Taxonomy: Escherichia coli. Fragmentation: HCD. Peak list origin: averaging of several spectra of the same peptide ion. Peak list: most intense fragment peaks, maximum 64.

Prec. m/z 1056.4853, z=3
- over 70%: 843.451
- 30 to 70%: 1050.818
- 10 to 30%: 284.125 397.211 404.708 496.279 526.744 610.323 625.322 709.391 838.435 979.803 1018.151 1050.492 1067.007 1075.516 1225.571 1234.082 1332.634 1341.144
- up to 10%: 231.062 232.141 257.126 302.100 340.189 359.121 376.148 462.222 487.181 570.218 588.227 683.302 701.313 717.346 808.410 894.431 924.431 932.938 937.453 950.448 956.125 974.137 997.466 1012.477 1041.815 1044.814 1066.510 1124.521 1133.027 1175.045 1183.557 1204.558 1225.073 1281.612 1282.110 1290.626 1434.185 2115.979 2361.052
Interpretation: DDAGQTLTTDWVQWNRLDEDEQYRGR
Probability: 99%
Modifications: none | Chemical formula: C134H199N41O49 | Calculated mass: 3166.4340 Da | Protein match: Outer membrane protein assembly factor BamC (bamC, P0A903) | Location: 135-160 | Species: Escherichia coli | Order not shown by the fragments: W11-V12, Q13-D18, Q22-R24, G25-R26
Assigned peaks: 231.06 (b2), 232.14 (y2), 257.13 (internal AGQ), 302.10 (b3), 340.19 (y5++), 359.12 (b4), 404.71 (y6++), 462.22 (y7++), 487.18 (b5), 526.74 (y8++), 570.22 (b6-H2O), 588.23 (b6), 683.30 (b7-H2O), 701.31 (b7), 808.41 (y6), 924.43 (y14-NH3++), 932.94 (y14++), 956.13 (y23+++), 979.80 (y24+++), 1018.15 (y25+++), 1050.49 (p-H2O+++), 1050.82 (p-NH3+++), 1066.51 (y16-H2O++), 1067.01 (y16-NH3++), 1075.52 (y16++), 1124.52 (y17-NH3++), 1133.03 (y17++), 1175.05 (y18-NH3++), 1183.56 (y18++), 1225.07 (y19-H2O++), 1225.57 (y19-NH3++), 1234.08 (y19++), 1281.61 (y20-H2O++), 1282.11 (y20-NH3++), 1290.63 (y20++), 1332.63 (y21-NH3++), 1341.14 (y21++), 2115.98 (b18)